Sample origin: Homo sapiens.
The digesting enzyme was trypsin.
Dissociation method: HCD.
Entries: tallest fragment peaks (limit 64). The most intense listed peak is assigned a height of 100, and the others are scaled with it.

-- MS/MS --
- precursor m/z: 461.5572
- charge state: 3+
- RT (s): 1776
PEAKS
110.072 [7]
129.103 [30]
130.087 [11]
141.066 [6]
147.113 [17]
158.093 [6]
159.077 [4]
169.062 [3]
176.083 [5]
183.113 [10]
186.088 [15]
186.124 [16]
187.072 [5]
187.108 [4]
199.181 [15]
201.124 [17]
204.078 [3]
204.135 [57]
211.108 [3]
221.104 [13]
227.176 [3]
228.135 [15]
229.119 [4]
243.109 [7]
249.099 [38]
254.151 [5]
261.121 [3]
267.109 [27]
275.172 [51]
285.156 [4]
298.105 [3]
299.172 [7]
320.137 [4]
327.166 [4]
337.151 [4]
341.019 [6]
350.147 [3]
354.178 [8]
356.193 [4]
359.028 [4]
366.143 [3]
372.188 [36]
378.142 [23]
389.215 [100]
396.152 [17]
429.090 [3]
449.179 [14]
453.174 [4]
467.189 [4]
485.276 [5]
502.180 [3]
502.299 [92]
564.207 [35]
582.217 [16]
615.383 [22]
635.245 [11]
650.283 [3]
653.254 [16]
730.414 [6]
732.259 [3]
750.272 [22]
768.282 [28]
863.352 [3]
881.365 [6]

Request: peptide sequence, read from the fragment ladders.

Charge 3+ and m/z 461.5572 put the neutral mass of the precursor at 1381.650 Da.

y series, read from the C-terminus, beginning at water plus a proton (19.018):
y1 147.113: +128.095 = K
y2 204.135: +57.022 = G
y3 275.172: +71.037 = A
y4 389.215: +114.043 = N
y5 502.299: +113.084 = L/I
y6 615.383: +113.084 = L/I
y7 730.414: +115.031 = D
Last y -> MH+ (whole peptide): 652.24 = a stretch of undetermined residues

b series, read from the N-terminus, starting from a proton (1.007):
b2 267.109: +266.102 = a gap (could be E + H, in either order)
b3 396.152: +129.043 = E
b4 467.189: +71.037 = A
b5 582.217: +115.028 = D
b6 653.254: +71.037 = A
b7 768.282: +115.028 = D
b8 881.365: +113.083 = L/I

So far the sequence reads <266.102>EADADLLNAGK, with masses in place of the unread parts. I and L are not distinguished.

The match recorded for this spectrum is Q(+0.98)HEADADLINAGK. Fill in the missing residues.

Q(+0.98)H weighs 266.102, for the gap of 266.102.
The peptide's calculated mass is 1381.647 Da.

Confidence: 99%
What each peak is:
| m/z | ion |
|---|---|
| 110.072 | Imm-H |
| 129.103 | y1-18 |
| 130.087 | y1-17 |
| 147.113 | y1 |
| 158.093 | internal NA-28 |
| 159.077 | internal AD-28 |
| 186.088 | internal NA |
| 186.124 | y2-18 |
| 187.072 | internal AD |
| 187.108 | y2-17 |
| 199.181 | internal LI-28 |
| 201.124 | internal DL-28 |
| 204.135 | y2 |
| 227.176 | internal LI |
| 228.135 | internal IN |
| 229.119 | internal DL |
| 243.109 | internal NAG |
| 249.099 | b2-18 |
| 267.109 | b2 |
| 275.172 | y3 |
| 299.172 | internal INA |
| 356.193 | internal INAG |
| 372.188 | y4-17 |
| 378.142 | b3-18 |
| 389.215 | y4 |
| 396.152 | b3 |
| 449.179 | b4-18 |
| 453.174 | internal HEAD |
| 467.189 | b4 |
| 485.276 | y5-17 |
| 502.299 | y5 |
| 564.207 | b5-18 |
| 582.217 | b5 |
| 615.383 | y6 |
| 635.245 | b6-18 |
| 653.254 | b6 |
| 730.414 | y7 |
| 750.272 | b7-18 |
| 768.282 | b7 |
| 863.352 | b8-18 |
| 881.365 | b8 |